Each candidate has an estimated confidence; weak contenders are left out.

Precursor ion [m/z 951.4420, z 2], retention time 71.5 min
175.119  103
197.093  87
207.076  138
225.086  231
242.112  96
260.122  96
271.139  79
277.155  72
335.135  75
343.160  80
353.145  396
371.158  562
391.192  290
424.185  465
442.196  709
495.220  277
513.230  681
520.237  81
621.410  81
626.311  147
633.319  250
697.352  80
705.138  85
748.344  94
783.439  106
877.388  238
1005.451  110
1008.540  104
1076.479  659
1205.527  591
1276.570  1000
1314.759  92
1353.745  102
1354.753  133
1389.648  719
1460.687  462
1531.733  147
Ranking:
  (ac)-EAQAALAEAQEDLESER 0.80
Interpreted peaks: 175.119 y1 | 225.086 b2-H2O | 271.139 internal AQA | 343.160 a3 | 353.145 b3-H2O | 371.158 b3 | 391.192 y3 | 424.185 b4-H2O | 442.196 b4 | 495.220 b5-H2O | 513.230 b5 | 520.237 y4 | 626.311 b6 | 633.319 y5 | 697.352 b7 | 748.344 y6 | 877.388 y7 | 1005.451 y8 | 1076.479 y9 | 1205.527 y10 | 1276.570 y11 | 1389.648 y12 | 1460.687 y13 | 1531.733 y14

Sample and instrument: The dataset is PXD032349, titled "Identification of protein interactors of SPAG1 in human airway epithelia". Sample source (organism): Homo sapiens. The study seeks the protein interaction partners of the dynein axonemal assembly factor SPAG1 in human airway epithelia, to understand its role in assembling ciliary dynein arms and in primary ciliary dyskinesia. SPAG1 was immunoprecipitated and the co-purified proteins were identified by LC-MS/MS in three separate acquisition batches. Proteolytic enzyme: trypsin. Instrument: Q Exactive HF (fragmentation by HCD).